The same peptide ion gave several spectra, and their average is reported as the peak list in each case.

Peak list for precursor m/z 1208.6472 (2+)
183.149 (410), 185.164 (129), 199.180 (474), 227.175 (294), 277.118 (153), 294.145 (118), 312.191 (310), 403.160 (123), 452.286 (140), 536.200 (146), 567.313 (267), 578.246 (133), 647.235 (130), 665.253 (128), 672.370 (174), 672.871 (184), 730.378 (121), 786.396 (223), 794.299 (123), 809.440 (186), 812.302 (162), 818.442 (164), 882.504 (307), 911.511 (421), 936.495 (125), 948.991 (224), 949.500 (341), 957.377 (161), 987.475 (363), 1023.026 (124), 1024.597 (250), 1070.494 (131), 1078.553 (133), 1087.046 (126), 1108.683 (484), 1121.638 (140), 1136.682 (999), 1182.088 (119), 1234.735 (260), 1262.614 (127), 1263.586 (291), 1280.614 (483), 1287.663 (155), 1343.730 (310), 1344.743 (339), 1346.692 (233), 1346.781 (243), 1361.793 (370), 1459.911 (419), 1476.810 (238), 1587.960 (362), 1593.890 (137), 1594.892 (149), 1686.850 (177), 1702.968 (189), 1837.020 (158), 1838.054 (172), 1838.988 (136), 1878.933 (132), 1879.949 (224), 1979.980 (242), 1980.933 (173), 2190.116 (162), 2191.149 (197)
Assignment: LIPITSQNRIPLLQNGTFDFE, 90%
PTMs: none; Chemical formula: C110H174N28O33; Calculated monoisotopic mass: 2415.2798 Da; Bond coverage: 7 of 20; Stretches of unproven order: P3-I4, S6-I10, P11-L12, N15-E21
Ions assigned:
1070.494: y9
1280.614: y11
1878.933: y16
1979.980: y17
2190.116: y19
227.175: b2
1136.682: b10
1459.911: b13
1587.960: b14
277.118: y2-H2O
812.302: y7-NH3
1262.614: y11-H2O
1263.586: y11-NH3
1087.046: y19-NH3++
199.180: a2
1108.683: a10
312.191: PIT internal
452.286: PLLQ internal
1879.949: y16 isotope
2191.149: y19 isotope

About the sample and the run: Taxonomy: Escherichia coli. How were the ions fragmented? By HCD.